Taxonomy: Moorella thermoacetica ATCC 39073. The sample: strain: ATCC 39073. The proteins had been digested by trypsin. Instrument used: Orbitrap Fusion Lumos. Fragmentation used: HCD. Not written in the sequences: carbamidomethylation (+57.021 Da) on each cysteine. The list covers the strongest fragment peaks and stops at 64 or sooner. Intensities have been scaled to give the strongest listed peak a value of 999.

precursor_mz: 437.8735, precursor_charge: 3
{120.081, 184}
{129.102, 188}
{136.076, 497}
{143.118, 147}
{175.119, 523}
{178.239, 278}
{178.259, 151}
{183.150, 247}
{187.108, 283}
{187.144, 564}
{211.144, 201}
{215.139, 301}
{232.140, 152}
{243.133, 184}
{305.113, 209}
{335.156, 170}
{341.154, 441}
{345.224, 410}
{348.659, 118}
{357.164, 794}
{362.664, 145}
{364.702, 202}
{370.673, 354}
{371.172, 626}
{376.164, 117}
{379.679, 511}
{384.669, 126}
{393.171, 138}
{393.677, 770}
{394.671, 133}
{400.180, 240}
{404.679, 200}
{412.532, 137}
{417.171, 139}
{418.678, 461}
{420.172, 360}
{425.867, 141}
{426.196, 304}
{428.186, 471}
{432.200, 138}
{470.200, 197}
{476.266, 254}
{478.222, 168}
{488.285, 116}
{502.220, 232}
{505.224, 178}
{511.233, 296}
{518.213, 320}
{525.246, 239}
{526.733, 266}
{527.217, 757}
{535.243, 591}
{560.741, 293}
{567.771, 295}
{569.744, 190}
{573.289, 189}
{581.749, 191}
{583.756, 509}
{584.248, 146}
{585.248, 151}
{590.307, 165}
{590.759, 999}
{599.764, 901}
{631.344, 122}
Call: LENVDLNMLGR and a calcium ion in place of two protons (+37.947 Da), position not fixed by the fragments
Certainty: highly likely
Observed mass: 1310.599 Da
Annotated peaks:
{120.081, 184} "unassigned"
{129.102, 188} "unassigned"
{136.076, 497} "unassigned"
{143.118, 147} "unassigned"
{175.119, 523} "y1"
{178.239, 278} "unassigned"
{178.259, 151} "unassigned"
{183.150, 247} "unassigned"
{187.108, 283} "unassigned"
{187.144, 564} "unassigned"
{211.144, 201} "unassigned"
{215.139, 301} "a2"
{232.140, 152} "y2"
{243.133, 184} "b2"
{305.113, 209} "unassigned"
{335.156, 170} "unassigned"
{341.154, 441} "unassigned"
{345.224, 410} "y3"
{348.659, 118} "unassigned"
{357.164, 794} "y9+++"
{362.664, 145} "unassigned"
{364.702, 202} "unassigned"
{370.673, 354} "unassigned"
{371.172, 626} "unassigned"
{376.164, 117} "unassigned"
{379.679, 511} "unassigned"
{384.669, 126} "unassigned"
{393.171, 138} "unassigned"
{393.677, 770} "unassigned"
{394.671, 133} "unassigned"
{400.180, 240} "y10+++"
{404.679, 200} "unassigned"
{412.532, 137} "unassigned"
{417.171, 139} "unassigned"
{418.678, 461} "unassigned"
{420.172, 360} "y7-NH3++"
{425.867, 141} "unassigned"
{426.196, 304} "unassigned"
{428.186, 471} "unassigned"
{432.200, 138} "parent-NH3+++"
{470.200, 197} "unassigned"
{476.266, 254} "y4"
{478.222, 168} "y8++"
{488.285, 116} "unassigned"
{502.220, 232} "unassigned"
{505.224, 178} "unassigned"
{511.233, 296} "unassigned"
{518.213, 320} "unassigned"
{525.246, 239} "unassigned"
{526.733, 266} "y9-NH3++"
{527.217, 757} "unassigned"
{535.243, 591} "y9++"
{560.741, 293} "unassigned"
{567.771, 295} "unassigned"
{569.744, 190} "unassigned"
{573.289, 189} "unassigned"
{581.749, 191} "unassigned"
{583.756, 509} "unassigned"
{584.248, 146} "unassigned"
{585.248, 151} "unassigned"
{590.307, 165} "y5"
{590.759, 999} "y10-H2O++"
{599.764, 901} "y10++"
{631.344, 122} "unassigned"